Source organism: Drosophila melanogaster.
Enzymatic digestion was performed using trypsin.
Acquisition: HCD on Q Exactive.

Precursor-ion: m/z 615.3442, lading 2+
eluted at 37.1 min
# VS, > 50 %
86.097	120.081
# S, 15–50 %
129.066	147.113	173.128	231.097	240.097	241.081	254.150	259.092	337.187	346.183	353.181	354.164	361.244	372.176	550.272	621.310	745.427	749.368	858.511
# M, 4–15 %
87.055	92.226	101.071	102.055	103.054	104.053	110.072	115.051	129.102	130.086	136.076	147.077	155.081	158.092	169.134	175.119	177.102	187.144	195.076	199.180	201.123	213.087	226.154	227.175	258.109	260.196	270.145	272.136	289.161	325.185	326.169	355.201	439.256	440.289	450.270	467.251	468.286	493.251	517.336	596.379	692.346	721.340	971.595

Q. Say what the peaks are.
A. 147.113 = y1, 260.196 = y2, 361.244 = y3, 517.336 = y5, 745.427 = y7, 858.511 = y8, 971.595 = y9, 259.092 = b2, 372.176 = b3, 129.102 = y1-H2O, 130.086 = y1-NH3, 596.379 = y6-H2O, 241.081 = b2-H2O, 354.164 = b3-H2O, 467.251 = b4-H2O, 102.055 = a1, 231.097 = a2, 155.081 = internal PG, 173.128 = internal VT-CO, 199.180 = internal LL-CO, 201.123 = internal VT, 227.175 = internal LL, 254.150 = internal PGV, 86.097 = Imm-L/I, 104.053 = Imm-M

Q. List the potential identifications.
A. EQ(deam)LLMPGVTLK
Confidence: 98%
Alternative assignments: -

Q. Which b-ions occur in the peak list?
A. b2 and b3.

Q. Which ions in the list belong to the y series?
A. y1, y2, y3, y5, y7, y8 and y9.

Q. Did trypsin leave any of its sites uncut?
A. The peptide contains none.

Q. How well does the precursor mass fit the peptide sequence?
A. m/z (calc) = 615.3441; error = +0.1 ppm.